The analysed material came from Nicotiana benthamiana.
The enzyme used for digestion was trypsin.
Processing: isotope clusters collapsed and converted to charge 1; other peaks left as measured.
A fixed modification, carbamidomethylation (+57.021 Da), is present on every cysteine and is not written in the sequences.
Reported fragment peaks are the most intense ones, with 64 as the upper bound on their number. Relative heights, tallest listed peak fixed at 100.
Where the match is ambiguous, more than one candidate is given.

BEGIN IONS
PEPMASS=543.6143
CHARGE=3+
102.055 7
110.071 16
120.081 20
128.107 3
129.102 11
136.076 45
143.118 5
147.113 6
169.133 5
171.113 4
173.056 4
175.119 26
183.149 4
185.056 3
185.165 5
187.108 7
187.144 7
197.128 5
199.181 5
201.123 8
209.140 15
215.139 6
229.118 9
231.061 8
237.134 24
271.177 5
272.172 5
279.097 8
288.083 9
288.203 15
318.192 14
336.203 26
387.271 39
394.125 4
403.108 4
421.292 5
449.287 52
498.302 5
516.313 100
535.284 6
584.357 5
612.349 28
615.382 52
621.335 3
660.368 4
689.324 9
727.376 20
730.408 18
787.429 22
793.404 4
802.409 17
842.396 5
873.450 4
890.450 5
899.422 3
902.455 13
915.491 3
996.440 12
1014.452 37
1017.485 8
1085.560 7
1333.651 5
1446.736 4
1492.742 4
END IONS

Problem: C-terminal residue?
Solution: Arginine, symbol R.

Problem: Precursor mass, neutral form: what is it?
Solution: The m/z less the proton mass (1.00728), all multiplied by 3, is 1627.821 Da.

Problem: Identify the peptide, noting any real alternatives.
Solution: HVVLYDDGDVEVLR
Match probability: 0.99

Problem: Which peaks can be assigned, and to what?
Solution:
* 102.055 = immonium E
* 110.071 = immonium H
* 136.076 = immonium Y
* 173.056 = internal DG
* 175.119 = y1
* 201.123 = internal VE-CO
* 209.140 = a2
* 229.118 = internal VE
* 231.061 = internal DD
* 237.134 = b2
* 271.177 = y2-NH3
* 279.097 = internal YD
* 288.083 = internal DDG
* 288.203 = y2
* 318.192 = b3-H2O
* 336.203 = b3
* 387.271 = y3
* 394.125 = internal YDD
* 403.108 = internal DDGD
* 421.292 = a4
* 449.287 = b4
* 498.302 = y4-H2O
* 516.313 = y4
* 584.357 = a5
* 612.349 = b5
* 615.382 = y5
* 727.376 = b6
* 730.408 = y6
* 787.429 = y7
* 842.396 = b7
* 899.422 = b8
* 902.455 = y8
* 996.440 = b9-H2O
* 1014.452 = b9
* 1017.485 = y9

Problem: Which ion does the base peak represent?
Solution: The ion y4 accounts for m/z 516.313: the last 4 residues (EVLR), charge 1+.

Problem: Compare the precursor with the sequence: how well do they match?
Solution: Calc. m/z 543.6141, error +0.3 ppm.

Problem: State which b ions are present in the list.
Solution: b2, b3, b4, b5, b6, b7, b8 and b9.